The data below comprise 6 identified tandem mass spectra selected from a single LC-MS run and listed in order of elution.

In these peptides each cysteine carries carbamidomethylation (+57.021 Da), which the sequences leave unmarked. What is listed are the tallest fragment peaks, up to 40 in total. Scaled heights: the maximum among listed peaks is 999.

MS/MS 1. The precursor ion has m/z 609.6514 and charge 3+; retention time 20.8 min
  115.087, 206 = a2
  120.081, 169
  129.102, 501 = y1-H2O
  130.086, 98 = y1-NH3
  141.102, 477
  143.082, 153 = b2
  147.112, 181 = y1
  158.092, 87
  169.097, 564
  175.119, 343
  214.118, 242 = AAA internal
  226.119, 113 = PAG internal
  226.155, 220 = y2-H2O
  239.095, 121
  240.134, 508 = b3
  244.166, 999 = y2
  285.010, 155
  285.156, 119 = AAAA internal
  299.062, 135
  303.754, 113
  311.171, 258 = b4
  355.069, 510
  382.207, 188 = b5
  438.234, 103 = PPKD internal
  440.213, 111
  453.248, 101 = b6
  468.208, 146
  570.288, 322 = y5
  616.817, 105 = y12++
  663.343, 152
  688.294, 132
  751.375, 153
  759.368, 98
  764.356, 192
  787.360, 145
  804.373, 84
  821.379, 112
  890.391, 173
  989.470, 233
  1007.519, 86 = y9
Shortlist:
- AAPAAAAAPAGPPKDPNDPK [almost certain, 99%]
Share of listed intensity explained: 51%
Cleavages seen: 10 of 19
Neutral mass: 1825.932 Da
Order not fixed by the main ion series: P9-G11, P12-D15, P16-D18

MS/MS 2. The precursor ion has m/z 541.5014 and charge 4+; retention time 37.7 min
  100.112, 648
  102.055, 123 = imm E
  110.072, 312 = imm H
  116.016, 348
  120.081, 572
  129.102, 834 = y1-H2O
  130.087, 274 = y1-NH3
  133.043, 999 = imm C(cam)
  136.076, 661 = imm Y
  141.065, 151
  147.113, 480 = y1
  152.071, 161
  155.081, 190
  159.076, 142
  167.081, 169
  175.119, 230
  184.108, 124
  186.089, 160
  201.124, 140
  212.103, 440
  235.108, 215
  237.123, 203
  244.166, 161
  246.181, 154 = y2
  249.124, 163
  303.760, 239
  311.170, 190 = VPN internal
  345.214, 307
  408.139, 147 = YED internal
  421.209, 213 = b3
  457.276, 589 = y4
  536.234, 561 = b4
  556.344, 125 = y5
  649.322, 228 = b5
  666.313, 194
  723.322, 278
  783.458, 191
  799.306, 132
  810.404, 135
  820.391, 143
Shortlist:
- KYEDICPSTHNM[+15.9949]DVPNVK [highly likely, 90%]
Share of listed intensity explained: 50%
Cleavages seen: 7 of 17
Neutral mass: 2161.976 Da
Order not fixed by the main ion series: K1-E3, C6-D13, P15-N16

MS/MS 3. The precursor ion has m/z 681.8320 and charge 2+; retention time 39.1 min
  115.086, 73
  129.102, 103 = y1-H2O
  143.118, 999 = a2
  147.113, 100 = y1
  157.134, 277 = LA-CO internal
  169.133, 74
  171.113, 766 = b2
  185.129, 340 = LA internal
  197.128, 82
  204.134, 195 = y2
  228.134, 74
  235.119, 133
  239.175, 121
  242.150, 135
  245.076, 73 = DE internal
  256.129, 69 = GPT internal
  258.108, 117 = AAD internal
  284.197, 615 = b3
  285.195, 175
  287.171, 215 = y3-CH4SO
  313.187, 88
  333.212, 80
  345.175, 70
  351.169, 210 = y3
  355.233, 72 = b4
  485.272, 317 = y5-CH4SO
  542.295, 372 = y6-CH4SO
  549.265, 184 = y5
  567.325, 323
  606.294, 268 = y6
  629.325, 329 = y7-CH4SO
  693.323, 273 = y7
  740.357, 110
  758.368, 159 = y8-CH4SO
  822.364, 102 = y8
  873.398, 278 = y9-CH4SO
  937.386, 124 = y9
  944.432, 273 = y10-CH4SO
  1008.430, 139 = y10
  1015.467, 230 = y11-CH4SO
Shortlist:
- GILAADESGPTM[+15.9949]GK [almost certain, 99%]
Share of listed intensity explained: 82%
Cleavages seen: 11 of 13
Neutral mass: 1361.649 Da
Order not fixed by the main ion series: G1-I2, P10-T11

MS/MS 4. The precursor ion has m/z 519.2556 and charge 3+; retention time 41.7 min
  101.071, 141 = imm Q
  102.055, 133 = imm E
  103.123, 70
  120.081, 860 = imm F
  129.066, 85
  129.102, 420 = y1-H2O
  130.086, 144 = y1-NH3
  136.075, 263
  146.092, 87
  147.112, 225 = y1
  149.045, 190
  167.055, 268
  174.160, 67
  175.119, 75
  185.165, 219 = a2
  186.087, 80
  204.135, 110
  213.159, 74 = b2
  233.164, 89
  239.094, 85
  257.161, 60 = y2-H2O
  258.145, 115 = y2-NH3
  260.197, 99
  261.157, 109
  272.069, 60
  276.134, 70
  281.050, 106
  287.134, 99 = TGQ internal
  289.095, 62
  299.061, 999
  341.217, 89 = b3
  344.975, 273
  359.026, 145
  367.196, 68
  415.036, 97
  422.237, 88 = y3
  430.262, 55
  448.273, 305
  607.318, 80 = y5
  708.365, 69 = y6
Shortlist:
- VIQCFAETGQFQK [almost certain, 99%]
Share of listed intensity explained: 42%
Cleavages seen: 6 of 12
Neutral mass: 1554.745 Da
Order not fixed by the main ion series: V1-I2, C4-E7, G9-Q10, F11-Q12

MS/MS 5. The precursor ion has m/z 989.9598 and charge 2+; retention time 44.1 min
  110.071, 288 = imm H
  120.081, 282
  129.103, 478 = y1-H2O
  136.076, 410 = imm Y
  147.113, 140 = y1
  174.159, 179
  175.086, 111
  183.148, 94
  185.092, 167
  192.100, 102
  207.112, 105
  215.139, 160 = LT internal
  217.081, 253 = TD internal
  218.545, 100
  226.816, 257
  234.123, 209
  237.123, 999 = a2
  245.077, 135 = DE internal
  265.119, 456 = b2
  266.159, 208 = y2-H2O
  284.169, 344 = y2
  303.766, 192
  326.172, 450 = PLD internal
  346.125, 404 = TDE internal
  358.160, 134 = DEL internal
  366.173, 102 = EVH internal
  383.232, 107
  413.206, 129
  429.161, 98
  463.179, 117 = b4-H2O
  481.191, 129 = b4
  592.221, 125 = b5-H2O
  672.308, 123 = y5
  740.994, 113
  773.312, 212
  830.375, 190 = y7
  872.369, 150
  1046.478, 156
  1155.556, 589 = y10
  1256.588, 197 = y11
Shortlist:
- TYTDELTPLDSACEVHK [almost certain, 99%]
Share of listed intensity explained: 70%
Cleavages seen: 8 of 16
Neutral mass: 1977.905 Da
Order not fixed by the main ion series: T1-Y2, T3-D4, E5-L6, P8-D10, S11-A12, C13-V15

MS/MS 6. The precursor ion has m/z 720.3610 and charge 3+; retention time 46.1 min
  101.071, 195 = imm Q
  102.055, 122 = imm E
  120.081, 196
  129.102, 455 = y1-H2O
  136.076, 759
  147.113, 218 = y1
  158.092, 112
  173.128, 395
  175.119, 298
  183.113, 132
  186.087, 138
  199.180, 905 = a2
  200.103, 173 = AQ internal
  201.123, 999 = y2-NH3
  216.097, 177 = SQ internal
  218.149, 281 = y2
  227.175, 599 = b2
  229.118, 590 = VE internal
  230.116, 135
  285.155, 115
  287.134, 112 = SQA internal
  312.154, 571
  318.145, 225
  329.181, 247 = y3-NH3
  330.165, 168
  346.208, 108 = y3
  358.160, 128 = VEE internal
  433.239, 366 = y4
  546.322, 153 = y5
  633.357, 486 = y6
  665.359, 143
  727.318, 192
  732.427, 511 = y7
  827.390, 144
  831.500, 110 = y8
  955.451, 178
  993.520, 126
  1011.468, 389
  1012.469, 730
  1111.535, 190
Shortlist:
- LIVEEAQNDDNSVVSLSQAK [highly likely, 90%]
Share of listed intensity explained: 57%
Cleavages seen: 9 of 19
Neutral mass: 2158.061 Da
Order not fixed by the main ion series: V3-S12

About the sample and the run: Biological source: Drosophila melanogaster. Pull-down of protein complexes from Drosophila adult head lysates with GFP-Trap agarose or GST antibody plus Protein A/G agarose; trypsin digestion; LC-MS/MS on Q Exactive; searched against UniProt Drosophila proteins. Sample details: extract: affinity pull-down. Cleaved with trypsin. These are HCD spectra acquired on Q Exactive.